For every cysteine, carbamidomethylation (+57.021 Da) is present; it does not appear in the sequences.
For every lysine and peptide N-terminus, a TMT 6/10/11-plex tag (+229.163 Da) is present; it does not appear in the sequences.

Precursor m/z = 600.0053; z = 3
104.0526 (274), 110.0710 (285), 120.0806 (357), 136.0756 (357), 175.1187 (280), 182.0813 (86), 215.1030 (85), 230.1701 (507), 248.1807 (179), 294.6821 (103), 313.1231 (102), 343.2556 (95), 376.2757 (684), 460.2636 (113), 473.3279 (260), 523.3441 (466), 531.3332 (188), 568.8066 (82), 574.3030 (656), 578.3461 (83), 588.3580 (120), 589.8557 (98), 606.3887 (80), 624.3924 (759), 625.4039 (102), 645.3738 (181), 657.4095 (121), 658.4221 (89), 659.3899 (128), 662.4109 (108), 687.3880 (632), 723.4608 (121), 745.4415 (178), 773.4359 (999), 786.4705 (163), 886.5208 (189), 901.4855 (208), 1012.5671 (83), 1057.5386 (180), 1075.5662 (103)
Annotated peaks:
m/z 376.2757: y1 +K
m/z 523.3441: y2 +F
m/z 624.3924: y3 +T
m/z 723.4608: y4 +V
m/z 460.2636: b2 +TE
m/z 574.3030: b3 +N
m/z 687.3880: b4 +L
m/z 901.4855: b6 +VD
m/z 606.3887: y3-H2O
m/z 1057.5386: b8-H2O
m/z 659.3899: a4
m/z 215.1030: internal VD
m/z 120.0806: imm F
m/z 230.1701: tag ion
Proposed peptide: TENLVDSSVTFK (0.99)
Mods: only the fixed ones | Calculated mass: 1796.9926 Da | Matched intensity: 50% | Cleavages seen: 8 of 11 | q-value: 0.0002 | Precursor neutral mass: 1796.994 Da | Order not shown by the fragments: T1-E2, V5-D6

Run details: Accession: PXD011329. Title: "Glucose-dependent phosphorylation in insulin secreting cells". Origin (species): Rattus norvegicus. Sample details: strain: INS-1E; material: cell lysate; medium: Krebs-Ringer bicarbonate HEPES buffer; multiplexed conditions: high glucose 16.7 mM and low glucose 2.5 mM at 5, 30 and 60 min. Digestion enzyme: trypsin. Instrument | LTQ Orbitrap Elite.